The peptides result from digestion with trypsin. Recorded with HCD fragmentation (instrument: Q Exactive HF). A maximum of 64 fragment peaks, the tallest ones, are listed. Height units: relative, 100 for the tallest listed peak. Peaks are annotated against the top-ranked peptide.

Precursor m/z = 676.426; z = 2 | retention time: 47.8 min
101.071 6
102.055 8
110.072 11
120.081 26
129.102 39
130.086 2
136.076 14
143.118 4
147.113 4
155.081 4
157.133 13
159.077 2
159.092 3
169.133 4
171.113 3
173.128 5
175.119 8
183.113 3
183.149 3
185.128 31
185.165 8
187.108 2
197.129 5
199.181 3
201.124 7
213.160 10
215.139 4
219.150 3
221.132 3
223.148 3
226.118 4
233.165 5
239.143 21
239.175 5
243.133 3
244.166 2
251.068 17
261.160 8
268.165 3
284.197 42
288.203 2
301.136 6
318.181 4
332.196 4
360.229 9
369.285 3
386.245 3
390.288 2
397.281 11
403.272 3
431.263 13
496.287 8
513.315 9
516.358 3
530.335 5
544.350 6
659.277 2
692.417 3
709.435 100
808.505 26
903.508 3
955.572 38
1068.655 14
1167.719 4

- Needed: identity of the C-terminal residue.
  Arginine, i.e. R.

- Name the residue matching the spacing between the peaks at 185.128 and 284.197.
  The spacing comes out at 99.069. That corresponds to valine (V), residue mass 99.068.

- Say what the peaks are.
  * 175.12 = y1
* 288.20 = y2
* 513.32 = y4
* 709.44 = y6
* 808.51 = y7
* 955.57 = y8
* 1068.66 = y9
* 1167.72 = y10
* 185.13 = b2
* 284.20 = b3
* 397.28 = b4
* 544.35 = b5
* 496.29 = y4-NH3
* 157.13 = a2
* 369.29 = a4
* 516.36 = a5
* 169.13 = VP-CO internal
* 185.17 = IV-CO internal
* 197.13 = VP internal
* 213.16 = IV internal
* 226.12 = PQ internal
* 233.17 = IF-CO internal
* 261.16 = IF internal
* 360.23 = VIF internal
* 101.07 = immonium Q
* 120.08 = immonium F

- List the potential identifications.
  AIVIFVPVPQIR - 99%

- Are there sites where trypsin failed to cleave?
  No site was missed.